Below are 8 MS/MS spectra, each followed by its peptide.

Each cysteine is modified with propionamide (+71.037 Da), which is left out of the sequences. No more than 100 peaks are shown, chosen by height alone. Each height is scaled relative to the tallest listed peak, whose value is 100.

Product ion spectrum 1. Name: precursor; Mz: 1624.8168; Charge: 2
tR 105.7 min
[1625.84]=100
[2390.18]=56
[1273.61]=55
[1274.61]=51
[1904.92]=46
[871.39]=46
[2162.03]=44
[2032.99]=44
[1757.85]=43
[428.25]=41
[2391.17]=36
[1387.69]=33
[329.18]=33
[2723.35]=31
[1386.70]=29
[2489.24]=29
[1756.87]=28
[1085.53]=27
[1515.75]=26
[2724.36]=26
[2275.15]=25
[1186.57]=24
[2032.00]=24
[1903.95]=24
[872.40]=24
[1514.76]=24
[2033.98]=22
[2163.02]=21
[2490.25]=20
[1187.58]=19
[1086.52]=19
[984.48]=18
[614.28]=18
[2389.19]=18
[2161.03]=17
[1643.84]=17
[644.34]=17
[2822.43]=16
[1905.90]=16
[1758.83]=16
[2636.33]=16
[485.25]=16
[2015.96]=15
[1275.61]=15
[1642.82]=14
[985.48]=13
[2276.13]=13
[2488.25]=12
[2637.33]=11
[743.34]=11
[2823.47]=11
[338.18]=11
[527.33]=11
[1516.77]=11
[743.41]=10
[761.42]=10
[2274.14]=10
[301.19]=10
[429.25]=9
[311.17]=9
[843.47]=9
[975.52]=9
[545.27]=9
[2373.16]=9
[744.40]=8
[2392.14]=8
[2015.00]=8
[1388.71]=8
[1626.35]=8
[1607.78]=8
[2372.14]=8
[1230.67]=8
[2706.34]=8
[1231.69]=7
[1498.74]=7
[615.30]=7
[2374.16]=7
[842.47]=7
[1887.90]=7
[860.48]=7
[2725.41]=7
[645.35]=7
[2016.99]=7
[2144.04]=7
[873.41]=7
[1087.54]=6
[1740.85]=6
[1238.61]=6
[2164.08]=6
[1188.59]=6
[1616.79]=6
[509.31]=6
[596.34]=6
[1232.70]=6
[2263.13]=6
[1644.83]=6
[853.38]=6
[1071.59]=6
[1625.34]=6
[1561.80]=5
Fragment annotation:
338.18 y2
485.25 y3
614.28 y4
743.34 y5
871.39 y6
984.48 y7
1085.53 y8
1186.57 y9
1273.61 y10
1386.70 y11
1514.76 y12
1642.82 y13
1756.87 y14
1903.95 y15
2032.00 y16
2161.03 y17
2274.14 y18
2389.19 y19
2488.25 y20
329.18 b3
428.25 b4
527.33 b5
761.42 b7
860.48 b8
975.52 b9
2164.08 b19
853.38 y6-H2O
2015.00 y16-NH3
2144.04 y17-NH3
2372.14 y19-NH3
311.17 b3-H2O
509.31 b5-H2O
596.34 b6-H2O
743.41 b7-H2O
842.47 b8-H2O
843.47 b8-NH3
1071.59 b10-NH3
2489.24 b22-NH3
301.19 a3
429.25 b4 isotope
744.40 b7-H2O isotope
872.40 y6 isotope
985.48 y7 isotope
1187.58 y9 isotope
1274.61 y10 isotope
1275.61 y10 2nd isotope
1387.69 y11 isotope
1643.84 y13 isotope
1644.83 y13 2nd isotope
2032.99 y16 isotope
2033.98 y16 2nd isotope
2275.15 y18 isotope
2276.13 y18 2nd isotope
2373.16 y19-NH3 isotope
2374.16 y19-NH3 2nd isotope
2490.25 b22-NH3 isotope
Best match: NTLVVSFVDLEQFNQQLSTTIQEEFYR, probability 0.99

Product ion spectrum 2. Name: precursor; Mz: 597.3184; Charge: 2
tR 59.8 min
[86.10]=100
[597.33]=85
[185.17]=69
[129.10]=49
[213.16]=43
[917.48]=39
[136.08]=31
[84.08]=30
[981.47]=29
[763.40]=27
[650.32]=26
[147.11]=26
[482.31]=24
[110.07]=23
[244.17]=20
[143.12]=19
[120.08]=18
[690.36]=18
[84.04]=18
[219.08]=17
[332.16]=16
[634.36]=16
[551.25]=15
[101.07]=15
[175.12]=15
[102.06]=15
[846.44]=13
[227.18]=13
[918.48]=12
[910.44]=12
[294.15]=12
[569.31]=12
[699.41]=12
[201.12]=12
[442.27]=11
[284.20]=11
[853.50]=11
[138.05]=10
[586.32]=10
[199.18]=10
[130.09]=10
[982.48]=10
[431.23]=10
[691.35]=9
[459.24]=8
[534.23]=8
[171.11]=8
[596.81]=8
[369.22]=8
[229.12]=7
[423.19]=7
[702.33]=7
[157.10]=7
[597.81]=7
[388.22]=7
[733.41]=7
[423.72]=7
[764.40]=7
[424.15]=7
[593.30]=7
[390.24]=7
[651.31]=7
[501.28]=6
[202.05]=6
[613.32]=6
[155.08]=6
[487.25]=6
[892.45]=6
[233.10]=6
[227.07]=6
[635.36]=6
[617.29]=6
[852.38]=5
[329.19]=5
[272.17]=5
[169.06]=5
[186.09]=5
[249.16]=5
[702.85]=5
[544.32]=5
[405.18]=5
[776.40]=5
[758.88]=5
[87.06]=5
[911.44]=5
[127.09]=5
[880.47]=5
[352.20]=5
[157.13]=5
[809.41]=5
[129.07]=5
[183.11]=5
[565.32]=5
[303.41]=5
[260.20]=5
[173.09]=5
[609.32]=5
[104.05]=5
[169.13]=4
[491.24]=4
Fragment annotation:
147.11 y1
294.15 y2
423.19 y3
551.25 y4
650.32 y5
763.40 y6
910.44 y7
981.47 y8
491.24 y8++
213.16 b2
284.20 b3
431.23 b4
544.32 b5
129.10 y1-H2O
130.09 y1-NH3
405.18 y3-H2O
487.25 y4-CH4SO
534.23 y4-NH3
586.32 y5-CH4SO
699.41 y6-CH4SO
846.44 y7-CH4SO
917.48 y8-CH4SO
459.24 y8-CH4SO++
185.17 a2
565.32 precursor-CH4SO++
332.16 LAM[Oxidation] internal
84.04 immonium E-H2O
84.08 immonium K-NH3
86.10 immonium L/I
101.07 immonium Q
102.06 immonium E
104.05 immonium M
911.44 y7 isotope
918.48 y8-CH4SO isotope
982.48 y8 isotope
Best match: VLAM[Oxidation]LVQEM[Oxidation]K, probability 0.99

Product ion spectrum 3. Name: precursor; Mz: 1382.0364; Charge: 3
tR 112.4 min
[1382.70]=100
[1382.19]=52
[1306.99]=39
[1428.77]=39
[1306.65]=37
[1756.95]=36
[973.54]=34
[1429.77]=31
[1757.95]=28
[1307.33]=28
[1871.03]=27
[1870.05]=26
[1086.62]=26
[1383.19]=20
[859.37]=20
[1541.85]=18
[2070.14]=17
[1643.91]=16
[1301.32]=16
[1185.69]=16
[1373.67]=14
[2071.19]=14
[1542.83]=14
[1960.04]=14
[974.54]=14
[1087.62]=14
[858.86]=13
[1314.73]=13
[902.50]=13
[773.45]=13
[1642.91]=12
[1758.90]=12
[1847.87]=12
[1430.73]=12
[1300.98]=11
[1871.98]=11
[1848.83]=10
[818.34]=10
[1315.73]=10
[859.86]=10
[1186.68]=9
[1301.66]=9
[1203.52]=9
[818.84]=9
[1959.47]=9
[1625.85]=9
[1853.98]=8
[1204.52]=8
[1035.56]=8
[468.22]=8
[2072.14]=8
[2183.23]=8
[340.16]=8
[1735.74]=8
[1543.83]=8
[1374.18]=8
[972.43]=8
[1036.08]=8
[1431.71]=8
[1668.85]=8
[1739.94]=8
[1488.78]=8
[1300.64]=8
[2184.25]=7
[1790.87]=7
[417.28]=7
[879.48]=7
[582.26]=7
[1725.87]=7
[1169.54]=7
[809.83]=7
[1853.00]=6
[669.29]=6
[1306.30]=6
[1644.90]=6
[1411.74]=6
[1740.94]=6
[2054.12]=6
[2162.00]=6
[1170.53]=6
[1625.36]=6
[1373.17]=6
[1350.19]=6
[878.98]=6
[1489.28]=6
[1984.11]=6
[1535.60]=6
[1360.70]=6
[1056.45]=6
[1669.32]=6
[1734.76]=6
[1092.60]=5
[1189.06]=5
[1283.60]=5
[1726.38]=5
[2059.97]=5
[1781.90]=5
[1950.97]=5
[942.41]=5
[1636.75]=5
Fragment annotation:
417.28 y4
773.45 y7
902.50 y8
973.54 y9
1086.62 y10
1185.69 y11
1314.73 y12
1428.77 y13
1541.85 y14
1642.91 y15
1756.95 y16
878.98 y16++
1870.05 y17
2070.14 y19
1035.56 y19++
2183.23 y20
1169.54 b11
1283.60 b12
2162.00 b20
1411.74 y13-NH3
1739.94 y16-NH3
1853.00 y17-NH3
340.16 PGGQ internal
468.22 PGGQQ internal
582.26 PGGQQN internal
879.48 y16++ isotope
974.54 y9 isotope
1087.62 y10 isotope
1170.53 b11 isotope
1315.73 y12 isotope
1429.77 y13 isotope
1643.91 y15 isotope
1740.94 y16-NH3 isotope
1757.95 y16 isotope
2184.25 y20 isotope
Best match: NLPGGQQNSSWNFSEDTVISILNTINEVIAENLEAAKK, probability 0.99

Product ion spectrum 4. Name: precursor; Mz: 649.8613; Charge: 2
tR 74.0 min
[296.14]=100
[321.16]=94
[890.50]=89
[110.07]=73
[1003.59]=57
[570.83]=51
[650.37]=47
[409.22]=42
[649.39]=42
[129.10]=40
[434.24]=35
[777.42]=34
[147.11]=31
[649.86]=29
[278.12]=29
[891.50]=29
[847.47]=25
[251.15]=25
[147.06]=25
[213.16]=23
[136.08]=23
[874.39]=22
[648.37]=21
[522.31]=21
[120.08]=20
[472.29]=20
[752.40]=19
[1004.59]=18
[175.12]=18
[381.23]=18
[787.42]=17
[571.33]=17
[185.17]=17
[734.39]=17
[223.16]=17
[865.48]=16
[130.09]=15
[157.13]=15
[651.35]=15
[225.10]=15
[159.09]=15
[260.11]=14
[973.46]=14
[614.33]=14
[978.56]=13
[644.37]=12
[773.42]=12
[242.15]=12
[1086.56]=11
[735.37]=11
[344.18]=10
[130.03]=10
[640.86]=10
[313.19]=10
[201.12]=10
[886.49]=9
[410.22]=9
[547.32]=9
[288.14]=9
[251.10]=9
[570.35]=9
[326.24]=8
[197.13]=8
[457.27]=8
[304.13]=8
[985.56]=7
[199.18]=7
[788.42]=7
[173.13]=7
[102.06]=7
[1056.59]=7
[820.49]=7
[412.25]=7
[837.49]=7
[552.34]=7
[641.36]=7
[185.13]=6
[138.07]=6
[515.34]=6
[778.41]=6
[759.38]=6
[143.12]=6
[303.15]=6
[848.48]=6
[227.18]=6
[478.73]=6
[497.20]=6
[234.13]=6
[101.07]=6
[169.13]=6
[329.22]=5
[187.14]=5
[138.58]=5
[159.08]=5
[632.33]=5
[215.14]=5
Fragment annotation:
147.11 y1
321.16 y2
434.24 y3
547.32 y4
777.42 y6
890.50 y7
1003.59 y8
570.83 y9++
614.33 y10++
159.08 b2
296.14 b3
409.22 b4
522.31 b5
752.40 b7
865.48 b8
978.56 b9
129.10 y1-H2O
130.09 y1-NH3
303.15 y2-H2O
304.13 y2-NH3
278.12 b3-H2O
734.39 b7-H2O
847.47 b8-H2O
381.23 a4
837.49 a8
640.86 precursor-H2O++
649.86 precursor++
187.14 TL-CO internal
197.13 TL-H2O internal
199.18 LL-CO internal
215.14 TL internal
223.16 HL-CO internal
225.10 SH internal
227.18 LL internal
251.15 HL internal
288.14 LC internal
344.18 LET internal
457.27 LLET internal
102.06 immonium E
110.07 immonium H
410.22 b4 isotope
571.33 y9++ isotope
641.36 precursor-H2O++ isotope
891.50 y7 isotope
1004.59 y8 isotope
Best match: ASHLLETLLCK, probability 0.99

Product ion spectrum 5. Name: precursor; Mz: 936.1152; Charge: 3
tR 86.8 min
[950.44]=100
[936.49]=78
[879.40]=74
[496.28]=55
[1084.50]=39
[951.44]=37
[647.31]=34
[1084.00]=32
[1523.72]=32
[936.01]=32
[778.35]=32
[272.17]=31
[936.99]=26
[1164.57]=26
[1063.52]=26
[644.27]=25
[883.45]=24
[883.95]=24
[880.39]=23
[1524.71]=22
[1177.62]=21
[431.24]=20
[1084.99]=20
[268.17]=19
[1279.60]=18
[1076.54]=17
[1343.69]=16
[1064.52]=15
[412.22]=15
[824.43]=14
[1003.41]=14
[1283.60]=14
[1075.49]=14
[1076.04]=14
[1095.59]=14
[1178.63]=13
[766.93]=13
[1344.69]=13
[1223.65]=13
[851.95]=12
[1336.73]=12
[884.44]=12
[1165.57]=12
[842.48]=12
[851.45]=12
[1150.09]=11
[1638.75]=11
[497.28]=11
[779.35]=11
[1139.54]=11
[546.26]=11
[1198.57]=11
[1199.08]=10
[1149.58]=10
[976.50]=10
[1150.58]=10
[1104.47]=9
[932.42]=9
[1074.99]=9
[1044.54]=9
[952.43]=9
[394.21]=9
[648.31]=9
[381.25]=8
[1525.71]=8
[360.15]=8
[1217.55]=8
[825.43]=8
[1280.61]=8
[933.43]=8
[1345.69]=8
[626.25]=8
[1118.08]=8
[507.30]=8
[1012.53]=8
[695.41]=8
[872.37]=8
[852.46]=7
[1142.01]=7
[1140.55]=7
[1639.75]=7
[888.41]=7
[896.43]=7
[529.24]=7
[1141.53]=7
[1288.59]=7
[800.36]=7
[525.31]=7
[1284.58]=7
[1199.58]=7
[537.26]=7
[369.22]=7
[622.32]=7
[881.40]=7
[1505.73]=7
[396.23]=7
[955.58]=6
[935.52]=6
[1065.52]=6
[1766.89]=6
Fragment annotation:
431.24 y3
546.26 y4
647.31 y5
778.35 y6
879.40 y7
950.44 y8
1063.52 y9
1164.57 y10
1279.60 y11
1523.72 y13
1638.75 y14
1084.00 y18++
1141.53 y19++
412.22 b5
525.31 b6
1283.60 b12
529.24 y4-NH3
932.42 y8-H2O
1505.73 y13-H2O
1074.99 y18-H2O++
1075.49 y18-NH3++
394.21 b5-H2O
507.30 b6-H2O
622.32 b7-H2O
268.17 PGL internal
360.15 DPF internal
381.25 PGLL internal
496.28 PGLLD internal
644.27 PCEKD internal
497.28 PGLLD internal isotope
648.31 y5 isotope
779.35 y6 isotope
951.44 y8 isotope
952.43 y8 2nd isotope
1064.52 y9 isotope
1065.52 y9 2nd isotope
1084.50 y18++ isotope
1084.99 y18++ 2nd isotope
1165.57 y10 isotope
1524.71 y13 isotope
1525.71 y13 2nd isotope
1639.75 y14 isotope
Best match: GSPGLLDPCEKDPFDTLATMTDQQR, probability 0.90

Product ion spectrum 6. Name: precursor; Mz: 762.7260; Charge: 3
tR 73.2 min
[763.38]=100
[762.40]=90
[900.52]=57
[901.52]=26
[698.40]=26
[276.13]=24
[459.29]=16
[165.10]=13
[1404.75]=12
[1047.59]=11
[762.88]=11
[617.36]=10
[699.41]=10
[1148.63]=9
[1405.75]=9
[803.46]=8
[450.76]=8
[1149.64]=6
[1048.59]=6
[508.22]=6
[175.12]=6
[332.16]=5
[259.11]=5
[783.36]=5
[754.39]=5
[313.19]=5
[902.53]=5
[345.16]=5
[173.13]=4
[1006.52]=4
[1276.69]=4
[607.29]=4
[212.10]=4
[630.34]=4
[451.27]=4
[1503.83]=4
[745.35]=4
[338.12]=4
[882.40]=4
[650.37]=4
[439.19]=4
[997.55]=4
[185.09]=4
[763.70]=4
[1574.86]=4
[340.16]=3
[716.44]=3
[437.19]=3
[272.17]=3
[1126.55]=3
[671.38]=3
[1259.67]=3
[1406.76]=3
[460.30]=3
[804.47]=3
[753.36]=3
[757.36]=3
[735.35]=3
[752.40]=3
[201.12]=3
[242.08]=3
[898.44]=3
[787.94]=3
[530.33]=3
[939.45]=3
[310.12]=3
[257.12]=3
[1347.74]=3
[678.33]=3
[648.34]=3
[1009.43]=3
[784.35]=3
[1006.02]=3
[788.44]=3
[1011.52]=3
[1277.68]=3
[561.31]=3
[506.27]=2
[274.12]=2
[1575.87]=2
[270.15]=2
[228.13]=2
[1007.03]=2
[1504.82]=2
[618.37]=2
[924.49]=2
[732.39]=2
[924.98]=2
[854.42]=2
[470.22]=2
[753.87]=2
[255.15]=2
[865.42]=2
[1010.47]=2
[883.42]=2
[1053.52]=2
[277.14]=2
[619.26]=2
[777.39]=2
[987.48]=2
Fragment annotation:
459.29 y4
530.33 y5
617.36 y6
716.44 y7
803.46 y8
900.52 y9
450.76 y9++
1047.59 y10
1148.63 y11
1276.69 y12
1347.74 y13
1404.75 y14
1503.83 y15
752.40 y15++
1574.86 y16
787.94 y16++
924.49 y18++
1006.02 y19++
276.13 b2
439.19 b3
783.36 b6
882.40 b7
939.45 b8
1010.47 b9
1259.67 y12-NH3
630.34 y12-NH3++
259.11 b2-NH3
854.42 a7
185.09 PS internal
228.13 AVG internal
257.12 GAQ internal
274.12 CV internal
310.12 YC-CO internal
313.19 PSK internal
332.16 FPS internal
338.12 YC internal
345.16 CVA internal
437.19 YCV internal
508.22 YCVA internal
277.14 b2 isotope
451.27 y9++ isotope
460.30 y4 isotope
618.37 y6 isotope
784.35 b6 isotope
788.44 y16++ isotope
804.47 y8 isotope
901.52 y9 isotope
1006.52 y19++ isotope
1007.03 y19++ 2nd isotope
1048.59 y10 isotope
1149.64 y11 isotope
1277.68 y12 isotope
1405.75 y14 isotope
1406.76 y14 2nd isotope
1504.82 y15 isotope
1575.87 y16 isotope
Best match: FQYCVAVGAQTFPSVSAPSKK, probability 0.99

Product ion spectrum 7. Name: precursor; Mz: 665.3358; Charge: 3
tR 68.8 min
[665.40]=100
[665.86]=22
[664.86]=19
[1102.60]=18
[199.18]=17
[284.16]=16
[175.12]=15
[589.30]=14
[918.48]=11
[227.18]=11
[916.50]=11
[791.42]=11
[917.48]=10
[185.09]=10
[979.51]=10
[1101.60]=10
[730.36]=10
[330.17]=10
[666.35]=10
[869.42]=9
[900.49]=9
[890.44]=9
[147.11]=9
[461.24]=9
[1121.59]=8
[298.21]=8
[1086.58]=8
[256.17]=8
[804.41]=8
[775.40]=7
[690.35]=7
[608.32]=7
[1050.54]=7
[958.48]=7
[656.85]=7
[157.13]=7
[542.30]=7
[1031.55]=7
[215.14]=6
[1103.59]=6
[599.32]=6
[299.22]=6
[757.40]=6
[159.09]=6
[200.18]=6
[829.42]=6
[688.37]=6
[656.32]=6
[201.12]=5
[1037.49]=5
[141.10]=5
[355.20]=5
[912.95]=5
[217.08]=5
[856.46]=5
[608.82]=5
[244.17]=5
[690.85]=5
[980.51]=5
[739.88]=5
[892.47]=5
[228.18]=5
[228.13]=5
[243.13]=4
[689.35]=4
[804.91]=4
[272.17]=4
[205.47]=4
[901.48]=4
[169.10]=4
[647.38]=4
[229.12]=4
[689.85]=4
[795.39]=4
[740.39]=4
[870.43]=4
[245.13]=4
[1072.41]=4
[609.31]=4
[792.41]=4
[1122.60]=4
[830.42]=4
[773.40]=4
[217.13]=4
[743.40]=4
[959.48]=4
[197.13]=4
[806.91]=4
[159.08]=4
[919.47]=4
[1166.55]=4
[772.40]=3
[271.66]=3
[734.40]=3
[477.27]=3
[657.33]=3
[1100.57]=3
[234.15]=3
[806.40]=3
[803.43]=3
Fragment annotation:
147.11 y1
234.15 y2
477.27 y5
647.38 y7
734.40 y8
791.42 y9
892.47 y10
979.51 y11
1050.54 y12
1121.59 y13
185.09 b2
284.16 b3
355.20 b4
773.40 y9-H2O
256.17 a3
980.51 y11 isotope
1122.60 y13 isotope
Best match: [Acetyl]-AAVATCGSVAASTGSAVATASK, probability 0.99

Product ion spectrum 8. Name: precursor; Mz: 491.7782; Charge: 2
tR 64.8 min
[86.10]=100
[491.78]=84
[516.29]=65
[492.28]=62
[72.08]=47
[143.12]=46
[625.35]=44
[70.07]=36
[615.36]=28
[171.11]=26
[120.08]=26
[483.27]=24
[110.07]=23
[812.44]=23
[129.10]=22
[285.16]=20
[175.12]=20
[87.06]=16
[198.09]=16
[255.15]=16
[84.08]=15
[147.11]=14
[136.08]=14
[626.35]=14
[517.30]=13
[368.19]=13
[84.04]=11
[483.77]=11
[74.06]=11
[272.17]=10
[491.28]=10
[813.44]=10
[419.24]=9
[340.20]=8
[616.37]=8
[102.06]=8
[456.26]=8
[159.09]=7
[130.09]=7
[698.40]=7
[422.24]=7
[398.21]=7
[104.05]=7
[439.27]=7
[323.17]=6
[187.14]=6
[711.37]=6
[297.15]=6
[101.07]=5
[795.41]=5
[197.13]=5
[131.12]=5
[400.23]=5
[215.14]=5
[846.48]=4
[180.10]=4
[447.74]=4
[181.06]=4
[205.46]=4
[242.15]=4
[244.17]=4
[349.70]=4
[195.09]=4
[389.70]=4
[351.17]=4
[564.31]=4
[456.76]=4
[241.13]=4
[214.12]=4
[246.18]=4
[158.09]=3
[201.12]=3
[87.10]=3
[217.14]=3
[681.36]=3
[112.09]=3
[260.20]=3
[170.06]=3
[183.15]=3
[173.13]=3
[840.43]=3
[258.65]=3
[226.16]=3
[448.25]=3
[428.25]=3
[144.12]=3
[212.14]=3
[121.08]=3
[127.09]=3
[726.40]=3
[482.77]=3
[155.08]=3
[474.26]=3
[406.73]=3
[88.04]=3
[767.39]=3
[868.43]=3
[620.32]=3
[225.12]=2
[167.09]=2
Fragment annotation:
175.12 y1
272.17 y2
456.26 b5
711.37 b8
158.09 y1-NH3
255.15 y2-NH3
297.15 b3-NH3
368.19 b4-NH3
482.77 precursor-H2O++
483.27 precursor-NH3++
491.78 precursor++
70.07 immonium P
84.08 immonium K-NH3
87.06 immonium N
112.09 immonium R-NH3
483.77 precursor-NH3++ isotope
492.28 precursor++ isotope
Best match: KANAAPSAPR, probability 0.90

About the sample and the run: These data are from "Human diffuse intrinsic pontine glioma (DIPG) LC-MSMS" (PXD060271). In terms of species, the sample is from Homo sapiens. The digesting enzyme was trypsin. Spectra were recorded on Q Exactive HF using HCD fragmentation.